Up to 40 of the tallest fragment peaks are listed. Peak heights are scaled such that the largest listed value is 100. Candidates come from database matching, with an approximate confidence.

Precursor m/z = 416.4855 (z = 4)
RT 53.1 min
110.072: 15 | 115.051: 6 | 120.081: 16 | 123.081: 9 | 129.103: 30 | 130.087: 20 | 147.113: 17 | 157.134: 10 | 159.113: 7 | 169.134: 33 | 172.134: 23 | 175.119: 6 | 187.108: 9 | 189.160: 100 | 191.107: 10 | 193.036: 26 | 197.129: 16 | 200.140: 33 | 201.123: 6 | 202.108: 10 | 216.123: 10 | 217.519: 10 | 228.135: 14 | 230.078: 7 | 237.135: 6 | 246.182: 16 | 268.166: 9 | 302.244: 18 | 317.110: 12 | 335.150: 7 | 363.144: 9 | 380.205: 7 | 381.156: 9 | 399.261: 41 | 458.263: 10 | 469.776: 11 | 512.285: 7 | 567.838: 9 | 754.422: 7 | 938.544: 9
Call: VSDNLPVAIK(+114.04)HVEK, probability 90%
Molecular formula: C73H123N21O23
Calculated monoisotopic mass: 1661.9101 Da
Explained intensity: 22%
Bonds covered: 6 of 13
Protein: Serine/threonine-protein kinase pim-1 (PIM1, P11309)
Position in protein: 58-71
Organism: Homo sapiens
Annotation:
imm H	110.072
y1-H2O	129.103
y1-NH3	130.087
y1	147.113
a2	159.113
b2	187.108
y7++	469.776
y4	512.285
y9++	567.838
y5	754.422
y7	938.544

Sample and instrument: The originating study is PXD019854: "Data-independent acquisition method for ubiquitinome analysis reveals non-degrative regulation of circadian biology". Sample origin: Homo sapiens. The sample: strain: U2OS; material: cells; treatment: MG132 (proteasome inhibitor); dose: 10 µM; time: 4 h; medium: DMEM with 10% fetal bovine serum; extract: diGly (K-ε-GG) antibody enrichment; fraction: pool P1. The enzyme used for digestion was trypsin. Recorded with HCD fragmentation (instrument: Q Exactive).